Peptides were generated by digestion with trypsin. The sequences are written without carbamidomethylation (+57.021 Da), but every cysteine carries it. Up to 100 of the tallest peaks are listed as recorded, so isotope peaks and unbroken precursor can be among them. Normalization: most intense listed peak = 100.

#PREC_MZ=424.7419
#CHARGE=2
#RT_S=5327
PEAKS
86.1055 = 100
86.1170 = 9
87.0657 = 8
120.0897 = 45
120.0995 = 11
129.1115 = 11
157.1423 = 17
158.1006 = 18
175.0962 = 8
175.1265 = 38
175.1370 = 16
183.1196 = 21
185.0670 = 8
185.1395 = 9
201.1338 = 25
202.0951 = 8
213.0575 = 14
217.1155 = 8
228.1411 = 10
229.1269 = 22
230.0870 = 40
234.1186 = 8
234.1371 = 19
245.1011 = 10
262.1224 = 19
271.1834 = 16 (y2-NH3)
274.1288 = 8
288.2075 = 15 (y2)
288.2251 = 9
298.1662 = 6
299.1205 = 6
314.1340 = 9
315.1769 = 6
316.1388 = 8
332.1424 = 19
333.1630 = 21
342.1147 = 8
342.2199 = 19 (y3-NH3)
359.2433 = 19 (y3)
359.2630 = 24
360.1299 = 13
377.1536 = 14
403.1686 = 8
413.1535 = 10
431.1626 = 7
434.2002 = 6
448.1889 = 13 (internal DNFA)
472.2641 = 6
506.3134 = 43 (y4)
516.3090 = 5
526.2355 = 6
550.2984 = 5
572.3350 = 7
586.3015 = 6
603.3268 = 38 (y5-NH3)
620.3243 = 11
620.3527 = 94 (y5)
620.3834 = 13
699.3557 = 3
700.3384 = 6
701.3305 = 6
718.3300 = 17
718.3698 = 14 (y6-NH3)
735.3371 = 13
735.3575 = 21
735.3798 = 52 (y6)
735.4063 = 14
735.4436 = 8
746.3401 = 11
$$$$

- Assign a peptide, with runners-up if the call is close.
  1. LDNFAIR: very strong, 99%

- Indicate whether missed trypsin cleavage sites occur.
  The peptide contains none.

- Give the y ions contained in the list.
  y2, y3, y4, y5 and y6.

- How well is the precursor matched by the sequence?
  The m/z calculates to 424.7349, so the error is +16.5 ppm.